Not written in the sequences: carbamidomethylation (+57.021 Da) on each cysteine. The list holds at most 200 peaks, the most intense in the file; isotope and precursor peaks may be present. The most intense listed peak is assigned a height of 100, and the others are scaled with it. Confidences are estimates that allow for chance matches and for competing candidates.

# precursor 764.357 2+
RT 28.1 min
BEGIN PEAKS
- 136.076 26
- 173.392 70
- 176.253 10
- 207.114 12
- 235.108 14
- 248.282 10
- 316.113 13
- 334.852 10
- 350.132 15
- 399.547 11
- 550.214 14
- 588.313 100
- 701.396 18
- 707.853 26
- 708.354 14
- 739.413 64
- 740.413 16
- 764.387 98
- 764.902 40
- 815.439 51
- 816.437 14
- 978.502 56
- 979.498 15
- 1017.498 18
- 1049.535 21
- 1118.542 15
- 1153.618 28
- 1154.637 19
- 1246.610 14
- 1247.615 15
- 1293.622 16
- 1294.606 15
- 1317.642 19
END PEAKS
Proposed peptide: YADEAYNLPGTSAR [confident]
Calculated monoisotopic mass: 1526.7001 Da; Explained intensity: 43%; Bond coverage: 7 of 13; Protein's organism: Ferrimicrobium acidiphilum
Peaks accounted for: y6 (588.313), y9 (978.502), y8 (815.439), Y immonium (136.076), y10 (1049.535), y7 (701.396), y12 (1293.622), y9 M+1 (979.498), b3 (350.132), b5 (550.214), y8 M+1 (816.437), b2 (235.108), int. ADE (316.113), a2 (207.114)
Further peaks fit a co-eluting peptide: LPAGATYDPGIEPAR (2+), giving y7 (739.413), y9 (1017.498), y10 (1118.542), y12 (1246.610), y13 (1317.642)

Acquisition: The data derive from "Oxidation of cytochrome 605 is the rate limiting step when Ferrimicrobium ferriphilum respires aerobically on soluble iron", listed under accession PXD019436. Organism(s): Ferrimicrobium acidiphilum DSM 19497. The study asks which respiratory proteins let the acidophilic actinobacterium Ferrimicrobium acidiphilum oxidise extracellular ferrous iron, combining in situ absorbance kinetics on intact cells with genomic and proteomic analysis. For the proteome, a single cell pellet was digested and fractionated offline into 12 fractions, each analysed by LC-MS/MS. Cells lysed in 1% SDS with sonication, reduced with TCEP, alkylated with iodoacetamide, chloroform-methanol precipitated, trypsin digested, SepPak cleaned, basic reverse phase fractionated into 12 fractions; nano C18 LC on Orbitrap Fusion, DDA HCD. Experimental condition: run type: fraction series; strain: DSM 19497; material: cells; fraction: basic reverse phase fraction 06. The protein sample was treated with trypsin for digestion. Fragmentation by HCD; spectra measured on Orbitrap Fusion.